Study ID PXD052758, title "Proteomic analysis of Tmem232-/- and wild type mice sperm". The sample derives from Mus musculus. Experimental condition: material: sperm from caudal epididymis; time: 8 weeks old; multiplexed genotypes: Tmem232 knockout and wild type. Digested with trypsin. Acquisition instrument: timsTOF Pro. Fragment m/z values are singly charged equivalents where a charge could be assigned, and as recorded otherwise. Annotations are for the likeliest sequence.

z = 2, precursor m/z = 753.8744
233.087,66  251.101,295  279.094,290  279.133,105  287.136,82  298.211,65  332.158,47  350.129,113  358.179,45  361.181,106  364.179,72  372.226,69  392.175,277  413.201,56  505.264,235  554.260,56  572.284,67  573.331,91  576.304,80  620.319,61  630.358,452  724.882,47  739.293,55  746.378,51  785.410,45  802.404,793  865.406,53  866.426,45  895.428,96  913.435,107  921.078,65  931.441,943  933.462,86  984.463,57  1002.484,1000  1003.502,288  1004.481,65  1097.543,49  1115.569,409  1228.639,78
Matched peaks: y10 1002.484, y9 931.441, y8 802.404, y6 630.358, y11 1115.569, a2 251.101, b2 279.094, b3 392.175, b4 505.264, y9-H2O 913.435, y3 361.181, y5 573.331, b5 576.304, y12 1228.639, internal LLA 298.211, y10-H2O 984.463, y11-H2O 1097.543
Proposed sequence: DYLLAEGDGVLDAR, high
Mods: none
Molecular formula: C65H103N17O24
Calculated monoisotopic mass: 1505.7362 Da
Mass error: -1.3 ppm
Explained intensity: 75%
Bond coverage: 8 of 13
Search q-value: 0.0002
Species: Mus musculus
Order not shown by the fragments: D1-Y2, G7-D8, V10-L11, D12-R14